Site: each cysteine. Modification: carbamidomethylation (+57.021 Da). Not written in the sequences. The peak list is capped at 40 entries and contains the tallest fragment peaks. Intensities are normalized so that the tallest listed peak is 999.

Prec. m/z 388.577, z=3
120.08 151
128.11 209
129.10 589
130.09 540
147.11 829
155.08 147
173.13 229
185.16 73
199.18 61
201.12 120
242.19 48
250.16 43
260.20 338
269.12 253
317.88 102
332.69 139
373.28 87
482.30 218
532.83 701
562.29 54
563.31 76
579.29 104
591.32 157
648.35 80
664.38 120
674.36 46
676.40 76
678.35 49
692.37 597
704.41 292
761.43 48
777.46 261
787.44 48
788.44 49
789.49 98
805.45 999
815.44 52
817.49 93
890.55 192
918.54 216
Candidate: VTGRYTILIK
ID confidence: firm, 99%
PTMs: none; Elemental formula: C54H94N14O14; Monoisotopic mass: 1162.7074 Da; Bond coverage: 6 of 9; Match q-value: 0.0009; Protein match: Filamin-A (FLNA, P21333); Protein's organism: Homo sapiens
Interpreted peaks: 129.10 (y1-H2O); 130.09 (y1-NH3); 147.11 (y1); 173.13 (a2); 201.12 (b2); 242.19 (y2-H2O); 260.20 (y2); 373.28 (y3); 482.30 (y8²⁺); 532.83 (y9²⁺); 678.35 (b6)

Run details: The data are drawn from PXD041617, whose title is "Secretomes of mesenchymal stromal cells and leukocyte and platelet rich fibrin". Organism(s): Homo sapiens. Conditioned media (48 h supplement-free culture or L-PRF), 3 kDa ultrafiltration, BCA assay, 10 µg protein trypsin digested; 0.5 µg peptides on Ultimate 3000 nano-LC with Orbitrap Exploris 480, label-free quantitation. Proteolytic enzyme: trypsin. Fragmentation type: HCD.